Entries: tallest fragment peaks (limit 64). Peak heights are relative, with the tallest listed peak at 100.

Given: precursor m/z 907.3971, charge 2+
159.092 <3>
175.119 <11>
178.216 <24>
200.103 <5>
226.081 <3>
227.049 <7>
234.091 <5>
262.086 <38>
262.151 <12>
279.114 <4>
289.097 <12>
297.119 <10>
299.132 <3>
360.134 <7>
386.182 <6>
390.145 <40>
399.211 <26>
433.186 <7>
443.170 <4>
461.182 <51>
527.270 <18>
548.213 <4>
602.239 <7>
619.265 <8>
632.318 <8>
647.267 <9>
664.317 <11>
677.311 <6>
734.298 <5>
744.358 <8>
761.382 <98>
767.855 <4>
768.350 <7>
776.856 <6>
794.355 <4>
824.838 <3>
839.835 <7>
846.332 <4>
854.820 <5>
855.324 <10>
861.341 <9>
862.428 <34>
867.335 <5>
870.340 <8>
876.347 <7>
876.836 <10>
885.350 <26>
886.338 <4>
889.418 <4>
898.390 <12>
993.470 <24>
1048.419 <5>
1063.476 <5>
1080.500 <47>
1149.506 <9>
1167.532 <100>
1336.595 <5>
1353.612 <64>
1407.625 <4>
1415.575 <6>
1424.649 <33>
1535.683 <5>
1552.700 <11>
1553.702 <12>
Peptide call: TC(+57.02)QAWSSMTPHQHSR (prob. 99%)
Elemental formula: C74H112N26O24S2 | Mass error: +0.7 ppm | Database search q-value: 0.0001 | Measured neutral mass: 1812.780 Da
Annotated peaks: 1167.53 (y10+); 761.38 (y6+); 1353.61 (y11+); 461.18 (b4+); 1080.50 (y9+); 390.15 (b3+); 262.09 (b2+); 862.43 (y7+); 1424.65 (y12+); 399.21 (y3+); 993.47 (y8+); 527.27 (y4+); 262.15 (y2+); 1553.70 (y13+ iso1); 289.10 (internal-C(+57.02)Q); 898.39 (p-H2O++); 1552.70 (y13+); 175.12 (y1+); 647.27 (b5+); 744.36 (y6-NH3+); 619.27 (a5+); 360.13 (internal-C(+57.02)QA); 768.35 (y13-NH3++); 433.19 (a4+); 677.31 (y11++); 1415.58 (b12+); 386.18 (internal-QAW); 776.86 (y13++); 200.10 (internal-QA); 1336.60 (y11-NH3+); 1535.68 (y13-NH3+); 234.09 (a2+); 734.30 (b6+); 1063.48 (y9-NH3+); 443.17 (b4-H2O+); 1407.63 (y12-NH3+); 767.86 (y13-H2O++); 159.09 (imm. W)

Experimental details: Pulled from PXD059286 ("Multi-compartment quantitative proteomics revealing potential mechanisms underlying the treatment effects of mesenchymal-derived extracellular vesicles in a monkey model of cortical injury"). Derived from Macaca mulatta. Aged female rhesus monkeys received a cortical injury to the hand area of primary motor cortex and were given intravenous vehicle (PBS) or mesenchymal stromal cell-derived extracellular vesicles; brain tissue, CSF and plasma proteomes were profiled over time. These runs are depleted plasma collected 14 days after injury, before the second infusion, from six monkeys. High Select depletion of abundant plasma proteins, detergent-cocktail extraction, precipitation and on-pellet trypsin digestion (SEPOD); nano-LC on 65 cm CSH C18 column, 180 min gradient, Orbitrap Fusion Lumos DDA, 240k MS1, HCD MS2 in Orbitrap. Sample conditions: material: depleted plasma; health: cortical injury of primary motor cortex; time: 14 days after injury (before second infusion). The peptides result from digestion with trypsin. Acquisition details: instrument Orbitrap Fusion Lumos, fragmentation HCD.